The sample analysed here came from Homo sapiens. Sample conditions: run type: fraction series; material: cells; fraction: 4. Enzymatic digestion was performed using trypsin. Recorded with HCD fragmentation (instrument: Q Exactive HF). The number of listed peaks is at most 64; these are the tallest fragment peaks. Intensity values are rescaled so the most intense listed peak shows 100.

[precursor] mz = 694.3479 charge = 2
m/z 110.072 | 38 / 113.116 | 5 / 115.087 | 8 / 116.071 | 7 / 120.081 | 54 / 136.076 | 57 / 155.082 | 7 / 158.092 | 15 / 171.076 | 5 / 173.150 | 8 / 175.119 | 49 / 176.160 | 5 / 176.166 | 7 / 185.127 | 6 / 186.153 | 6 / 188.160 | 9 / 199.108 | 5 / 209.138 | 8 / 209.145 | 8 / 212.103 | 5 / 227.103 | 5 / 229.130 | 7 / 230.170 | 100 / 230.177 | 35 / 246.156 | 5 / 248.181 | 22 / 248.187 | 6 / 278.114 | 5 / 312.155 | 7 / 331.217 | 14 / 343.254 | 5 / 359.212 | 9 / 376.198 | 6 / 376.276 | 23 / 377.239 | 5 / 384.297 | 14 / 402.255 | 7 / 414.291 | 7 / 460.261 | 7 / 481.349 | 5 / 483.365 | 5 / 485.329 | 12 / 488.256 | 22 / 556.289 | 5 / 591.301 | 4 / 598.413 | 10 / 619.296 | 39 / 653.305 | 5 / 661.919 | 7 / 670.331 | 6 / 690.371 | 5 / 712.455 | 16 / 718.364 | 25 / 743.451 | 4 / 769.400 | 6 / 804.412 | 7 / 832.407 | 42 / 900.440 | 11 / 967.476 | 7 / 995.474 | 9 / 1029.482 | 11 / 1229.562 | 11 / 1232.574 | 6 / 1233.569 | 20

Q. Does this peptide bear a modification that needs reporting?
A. Reportable modification: yes; a TMT 6/10/11-plex tag on the N-terminus.

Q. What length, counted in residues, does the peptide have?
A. It has 9 residues.

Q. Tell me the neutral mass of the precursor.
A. The m/z less the proton mass (1.00728), all multiplied by 2, is 1386.681 Da.

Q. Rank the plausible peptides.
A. [TMT6plex]-EEMVNYFAR (almost certain)

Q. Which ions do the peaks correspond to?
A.
120.081	F immonium
136.076	Y immonium
158.092	y1-NH3
175.119	y1
229.130	y2-NH3
230.170	intact tag
246.156	y2
278.114	NY internal
331.217	a1
359.212	b1
376.198	y3-NH3
460.261	a2
488.256	b2
556.289	y4
591.301	a3
619.296	b3
653.305	y5-NH3
670.331	y5
690.371	a4
718.364	b4
769.400	y6
804.412	a5
832.407	b5
900.440	y7
967.476	a6
995.474	b6
1029.482	y8

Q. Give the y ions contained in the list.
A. y1, y2, y4, y5, y6, y7 and y8.

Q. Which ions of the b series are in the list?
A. b1, b2, b3, b4, b5 and b6.

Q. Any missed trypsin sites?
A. Missed sites: 0.

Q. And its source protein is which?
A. N-alpha-acetyltransferase 35, NatC auxiliary subunit (NAA35, Q5VZE5), residues 323 to 331.